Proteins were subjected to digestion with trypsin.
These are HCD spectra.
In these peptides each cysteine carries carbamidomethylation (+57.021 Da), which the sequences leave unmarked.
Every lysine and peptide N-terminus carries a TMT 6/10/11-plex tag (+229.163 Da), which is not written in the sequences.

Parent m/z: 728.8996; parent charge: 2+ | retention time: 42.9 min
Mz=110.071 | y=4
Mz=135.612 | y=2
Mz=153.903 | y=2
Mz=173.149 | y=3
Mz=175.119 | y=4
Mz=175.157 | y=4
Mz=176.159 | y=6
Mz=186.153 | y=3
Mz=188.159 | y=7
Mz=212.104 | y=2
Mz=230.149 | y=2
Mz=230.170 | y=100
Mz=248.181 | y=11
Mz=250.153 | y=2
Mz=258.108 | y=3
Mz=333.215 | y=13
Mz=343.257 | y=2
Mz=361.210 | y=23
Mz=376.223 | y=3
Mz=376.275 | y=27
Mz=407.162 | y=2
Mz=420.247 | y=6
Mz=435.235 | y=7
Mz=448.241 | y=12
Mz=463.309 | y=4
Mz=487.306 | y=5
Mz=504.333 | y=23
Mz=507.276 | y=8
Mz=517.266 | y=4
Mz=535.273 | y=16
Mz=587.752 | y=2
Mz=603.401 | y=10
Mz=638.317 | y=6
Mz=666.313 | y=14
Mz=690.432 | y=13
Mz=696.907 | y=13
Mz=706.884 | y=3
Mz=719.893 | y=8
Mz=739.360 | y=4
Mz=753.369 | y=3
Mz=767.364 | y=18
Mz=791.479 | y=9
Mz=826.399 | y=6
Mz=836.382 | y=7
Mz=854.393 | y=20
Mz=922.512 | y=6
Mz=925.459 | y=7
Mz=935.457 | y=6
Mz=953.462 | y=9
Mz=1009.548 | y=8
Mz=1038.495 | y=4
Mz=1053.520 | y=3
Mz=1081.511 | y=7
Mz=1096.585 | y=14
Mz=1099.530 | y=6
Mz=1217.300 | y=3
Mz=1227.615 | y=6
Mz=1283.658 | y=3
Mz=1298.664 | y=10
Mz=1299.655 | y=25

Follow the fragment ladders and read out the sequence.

The 2+ precursor ion, m/z 728.8996, has neutral mass 1455.785 Da.

y series, reading in from the C-terminus, initial value water plus a proton (19.018):
y1 376.275: +357.257 = K(+229.16)
y2 504.333: +128.058 = Q
y3 603.401: +99.068 = V
y4 690.432: +87.031 = S
y5 791.479: +101.047 = T
y6 922.512: +131.033 = M
y7 1009.548: +87.036 = S
y8 1096.585: +87.037 = S
From the end of the y ladder to the whole peptide (MH+): 360.21 = M with the terminal +229.16

In the b series, reading runs from the N-terminus and begins at a proton (1.007):
b1 361.210: +360.203 = M with the terminal +229.16
b2 448.241: +87.031 = S
b3 535.273: +87.032 = S
b4 666.313: +131.040 = M
b5 767.364: +101.051 = T
b6 854.393: +87.029 = S
b7 953.462: +99.069 = V
b8 1081.511: +128.049 = Q
MH+ - H2O - last b ion: 357.27 = K(+229.16)

The assignment is MSSMTSVQK, and calculation gives its mass as 1455.783 Da.

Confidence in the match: 99%
Fragment annotation:
  376.275 y1 +K
  504.333 y2 +Q
  603.401 y3 +V
  690.432 y4 +S
  791.479 y5 +T
  922.512 y6 +M
  1009.548 y7 +S
  1096.585 y8 +S
  361.210 b1 +M
  448.241 b2 +S
  535.273 b3 +S
  666.313 b4 +M
  767.364 b5 +T
  854.393 b6 +S
  953.462 b7 +V
  1081.511 b8 +Q
  487.306 y2-17
  517.266 b3-18
  836.382 b6-18
  935.457 b7-18
  333.215 a1
  420.247 a2
  507.276 a3
  638.317 a4
  739.360 a5
  826.399 a6
  925.459 a7
  1053.520 a8
  719.893 precursor-18(2+)
  407.162 SSMT internal
  230.170 tag ion